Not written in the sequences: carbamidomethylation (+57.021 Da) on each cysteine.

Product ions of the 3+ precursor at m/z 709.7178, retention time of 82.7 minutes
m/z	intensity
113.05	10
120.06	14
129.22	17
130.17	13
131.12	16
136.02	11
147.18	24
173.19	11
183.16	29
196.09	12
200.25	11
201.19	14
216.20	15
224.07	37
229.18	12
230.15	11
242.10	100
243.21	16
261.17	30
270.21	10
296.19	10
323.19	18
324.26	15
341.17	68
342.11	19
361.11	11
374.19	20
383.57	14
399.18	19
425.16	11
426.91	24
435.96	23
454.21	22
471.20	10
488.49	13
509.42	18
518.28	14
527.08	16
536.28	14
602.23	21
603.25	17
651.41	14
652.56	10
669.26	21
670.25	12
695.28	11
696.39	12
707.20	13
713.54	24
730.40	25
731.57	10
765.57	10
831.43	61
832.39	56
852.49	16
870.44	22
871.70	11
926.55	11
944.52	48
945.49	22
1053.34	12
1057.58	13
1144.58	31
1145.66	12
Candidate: (ac)-AQVINTNSLSLLTQNNLNK
Estimated confidence: 80%
Alternatives: (ac)-AQVINTNSLSLITQNNINK, probability 20%
Matched peaks, taking the likeliest candidate: 147.18 -> y1 +K, 261.17 -> y2 +N, 131.12 -> y2^2, 374.19 -> y3 +L, 602.23 -> y5 +NN, 730.40 -> y6 +Q, 831.43 -> y7 +T, 944.52 -> y8 +L, 1057.58 -> y9 +L, 1144.58 -> y10 +S, 242.10 -> b2 +(ac)-AQ, 341.17 -> b3 +V, 454.21 -> b4 +I, 669.26 -> b6 +NT, 870.44 -> b8 +NS, 471.20 -> y4-NH3, 224.07 -> b2-H2O, 323.19 -> b3-H2O, 670.25 -> b6 isotope, 731.57 -> y6 isotope, 945.49 -> y8 isotope, 1145.66 -> y10 isotope

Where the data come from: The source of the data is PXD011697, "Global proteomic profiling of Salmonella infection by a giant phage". Sample conditions: organism: Salmonella enterica serovar Typhimurium; material: cells; medium: M9CA medium with glucose. Digested with trypsin. Spectrometer: Orbitrap Fusion Lumos. Fragments were measured at unit resolution, so match them within 0.5 m/z.